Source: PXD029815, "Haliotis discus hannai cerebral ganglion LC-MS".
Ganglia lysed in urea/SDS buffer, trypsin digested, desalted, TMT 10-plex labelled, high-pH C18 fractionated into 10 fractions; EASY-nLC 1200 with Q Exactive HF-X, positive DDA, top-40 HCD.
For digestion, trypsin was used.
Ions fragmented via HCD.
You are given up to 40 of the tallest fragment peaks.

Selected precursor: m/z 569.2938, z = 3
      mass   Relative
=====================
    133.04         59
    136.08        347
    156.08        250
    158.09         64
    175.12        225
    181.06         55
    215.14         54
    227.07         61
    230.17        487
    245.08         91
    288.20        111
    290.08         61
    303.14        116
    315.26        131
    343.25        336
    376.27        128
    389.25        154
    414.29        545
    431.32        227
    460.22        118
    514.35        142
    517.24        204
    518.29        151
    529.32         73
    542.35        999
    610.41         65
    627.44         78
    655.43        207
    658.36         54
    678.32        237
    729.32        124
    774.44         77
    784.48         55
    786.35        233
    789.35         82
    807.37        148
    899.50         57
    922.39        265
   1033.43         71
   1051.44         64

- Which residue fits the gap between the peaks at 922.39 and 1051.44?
  The gap amounts to 129.05; the matching residue is glutamate (E) at residue mass 129.04.

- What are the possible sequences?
  (tmt)-IAQLEDEC(cam)ETLR
Chance of being right: 0.99

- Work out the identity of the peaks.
  542.35 = b3, 414.29 = b2, 230.17 = cleaved tag, 343.25 = b1, 922.39 = y7, 678.32 = y5, 175.12 = y1, 655.43 = b4, 389.25 = y3, 518.29 = y4, 807.37 = y6, 514.35 = a3, 315.26 = a1, 288.20 = y2, 245.08 = int. ED, 789.35 = y6-H2O, 627.44 = a4, 1033.43 = y8-H2O, 158.09 = y1-NH3, 1051.44 = y8, 227.07 = int. ED-H2O, 290.08 = int. EC(cam), 133.04 = C(cam) immonium, 899.50 = b6, 784.48 = b5, 215.14 = int. TL

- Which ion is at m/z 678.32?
  Peak at m/z 678.32, assigned y5: the last 5 residues (CETLR), charge 1+.

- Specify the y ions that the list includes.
  y1, y2, y3, y4, y5, y6, y7 and y8.

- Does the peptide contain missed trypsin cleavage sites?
  No missed sites.